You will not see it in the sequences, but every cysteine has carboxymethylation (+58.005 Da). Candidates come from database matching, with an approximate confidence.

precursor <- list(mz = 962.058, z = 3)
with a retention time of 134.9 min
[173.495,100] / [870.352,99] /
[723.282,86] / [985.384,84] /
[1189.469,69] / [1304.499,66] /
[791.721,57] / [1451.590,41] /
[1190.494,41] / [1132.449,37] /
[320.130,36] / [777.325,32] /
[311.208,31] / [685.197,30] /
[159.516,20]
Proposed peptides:
* MTYAYFLGGDAGDAFDGFDFGDDSSDK (90%)
Chemical formula: C128H170N28O47S | Calculated mass: 2883.1494 Da | Share of listed intensity explained: 57% | Stretches of unproven order: M1-F6, L7-F15, G21-K27
Explained peaks: 723.282 y7+, 777.325 b6+, 870.352 y8+, 985.384 y9+, 1132.449 y10+, 1189.469 y11+, 1304.499 y12+

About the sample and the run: organism=Sus scrofa. Recorded for this sample: material: vocal fold; treatment: decellularized. The protein sample was treated with trypsin for digestion. MS instrument: Orbitrap Fusion.